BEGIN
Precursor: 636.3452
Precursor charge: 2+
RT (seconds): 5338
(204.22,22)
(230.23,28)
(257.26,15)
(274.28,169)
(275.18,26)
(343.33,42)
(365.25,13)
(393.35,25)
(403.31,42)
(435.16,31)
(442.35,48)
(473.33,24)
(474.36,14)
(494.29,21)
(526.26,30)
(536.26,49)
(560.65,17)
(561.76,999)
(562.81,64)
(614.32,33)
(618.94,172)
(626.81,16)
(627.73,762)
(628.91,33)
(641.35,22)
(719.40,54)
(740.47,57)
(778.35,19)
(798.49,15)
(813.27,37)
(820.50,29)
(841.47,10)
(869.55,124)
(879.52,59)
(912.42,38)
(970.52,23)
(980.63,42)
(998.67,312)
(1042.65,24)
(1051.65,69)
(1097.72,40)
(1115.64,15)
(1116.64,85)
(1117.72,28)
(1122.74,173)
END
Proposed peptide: [TMT6plex]-YTFVEEVR
Est. probability: 99%
Lower-ranked matches: none close
Mods: a TMT 6/10/11-plex tag on the N-terminus
Error: -0.2 ppm
Source protein: T-complex protein 1 subunit zeta 2 (PAPYR_10494, A0ABQ8U8P9)
Position in protein: 347-354
Protein's organism: Paratrimastix pyriformis
Observed mass: 1270.676 Da
Order taken from the database: none
Interpreted peaks: 257.26 y2-NH3, 274.28 y2, 393.35 b1, 403.31 y3, 494.29 b2, 614.32 y5-NH3, 627.73 prec-H2O^2, 641.35 b3, 740.47 b4, 869.55 b5, 879.52 y7, 970.52 a6, 980.63 b6-H2O, 998.67 b6, 1097.72 b7

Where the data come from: Sample from Paratrimastix pyriformis. The sample: material: cells; tmt channels: differential centrifugation subcellular fractions (LOPIT). Enzyme: trypsin. How were the spectra acquired? On Orbitrap Fusion, using CID. Fragment masses are of low resolution, good to about 0.5 m/z.